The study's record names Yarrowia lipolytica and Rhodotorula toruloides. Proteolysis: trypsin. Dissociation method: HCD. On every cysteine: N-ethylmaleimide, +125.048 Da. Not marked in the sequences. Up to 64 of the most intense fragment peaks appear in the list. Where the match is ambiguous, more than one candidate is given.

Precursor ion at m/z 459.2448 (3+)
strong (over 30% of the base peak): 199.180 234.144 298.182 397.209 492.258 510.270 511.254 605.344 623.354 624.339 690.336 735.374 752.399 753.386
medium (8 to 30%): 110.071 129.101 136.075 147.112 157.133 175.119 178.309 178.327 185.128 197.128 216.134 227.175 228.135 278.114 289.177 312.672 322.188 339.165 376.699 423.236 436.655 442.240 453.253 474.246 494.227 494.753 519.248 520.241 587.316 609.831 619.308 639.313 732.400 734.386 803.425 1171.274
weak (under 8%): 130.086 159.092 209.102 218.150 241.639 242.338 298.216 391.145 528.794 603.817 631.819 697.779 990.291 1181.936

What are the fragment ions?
[(147.112, "y1"), (234.144, "y2"), (397.209, "y3"), (511.254, "y4"), (624.339, "y5"), (312.672, "y5++"), (753.386, "y6"), (631.819, "y11++"), (185.128, "b2"), (322.188, "b3"), (423.236, "b4"), (510.270, "b5"), (623.354, "b6"), (752.399, "b7"), (376.699, "b7++"), (129.101, "y1-H2O"), (130.086, "y1-NH3"), (216.134, "y2-H2O"), (494.227, "y4-NH3"), (735.374, "y6-H2O"), (492.258, "b5-H2O"), (605.344, "b6-H2O"), (734.386, "b7-H2O"), (157.133, "a2"), (209.102, "internal AH"), (228.135, "internal IN"), (278.114, "internal NY"), (520.241, "internal EINY"), (110.071, "immonium H"), (136.075, "immonium Y")]

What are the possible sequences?
LAHTSLEINYSK - almost certain

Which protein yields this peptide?
Uncharacterized protein (AAT19DRAFT_12313, A0A2T0AFX5, Rhodotorula toruloides), residues 227 to 238; the same sequence is also encoded elsewhere (other genes: 1).

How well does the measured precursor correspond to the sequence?
A theoretical m/z of 459.2454 puts the error at -1.3 ppm.

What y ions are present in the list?
y1, y2, y3, y4, y5, y6 and y11.